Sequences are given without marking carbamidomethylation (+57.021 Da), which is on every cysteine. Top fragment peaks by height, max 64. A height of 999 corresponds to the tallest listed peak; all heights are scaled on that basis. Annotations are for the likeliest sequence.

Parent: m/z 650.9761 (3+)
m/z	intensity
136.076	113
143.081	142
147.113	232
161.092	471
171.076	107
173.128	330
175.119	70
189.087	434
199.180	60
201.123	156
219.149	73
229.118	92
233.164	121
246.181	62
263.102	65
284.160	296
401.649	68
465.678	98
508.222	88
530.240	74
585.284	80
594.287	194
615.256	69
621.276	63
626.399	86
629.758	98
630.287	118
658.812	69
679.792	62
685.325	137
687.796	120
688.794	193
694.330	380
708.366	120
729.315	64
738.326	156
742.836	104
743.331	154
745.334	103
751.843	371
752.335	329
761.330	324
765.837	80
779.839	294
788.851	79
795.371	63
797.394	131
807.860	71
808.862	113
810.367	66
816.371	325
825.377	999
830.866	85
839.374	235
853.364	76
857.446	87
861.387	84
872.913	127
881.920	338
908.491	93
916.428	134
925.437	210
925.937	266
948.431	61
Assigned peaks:
147.113  y1
246.181  y2
708.366  y6
908.491  y8
658.812  y12(2+)
694.330  y13(2+)
751.843  y14(2+)
825.377  y15(2+)
881.920  y16(2+)
925.437  y17(2+)
189.087  b2
685.325  y13-H2O(2+)
742.836  y14-H2O(2+)
743.331  y14-NH3(2+)
816.371  y15-H2O(2+)
872.913  y16-H2O(2+)
916.428  y17-H2O(2+)
171.076  b2-H2O
284.160  b3-H2O
161.092  a2
173.128  int SI-CO
201.123  int SI
263.102  int FD
925.937  y17(2+)+i
Likeliest peptide: TSIFDAEAGISLNSNFVK with a calcium ion in place of two protons (+37.947 Da) (unlocalised), probability 0.90
Protein: Glyceraldehyde-3-phosphate dehydrogenase (Cthe_0137, A3DBP9) | Organism: Acetivibrio thermocellus

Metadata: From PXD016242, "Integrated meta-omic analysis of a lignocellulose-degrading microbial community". Cells separated from substrate by centrifugation, bead-beating lysis, SDS-PAGE with each lane cut into 16 slices, in-gel trypsin digestion, C18 desalting; nanoLC-MS/MS on Q Exactive, 90 min gradient, data-dependent top-10, label-free quantification. The sample: organism: SEM1b microbial consortium (Ruminiclostridium thermocellum, Coprothermobacter proteolyticus, Methanothermobacter thermautotrophicus and others); material: cells from culture; medium: spruce cellulose medium; time: 13 h. Enzyme used for proteolysis: trypsin. For these measurements the instrument was Q Exactive and fragmentation was done by HCD.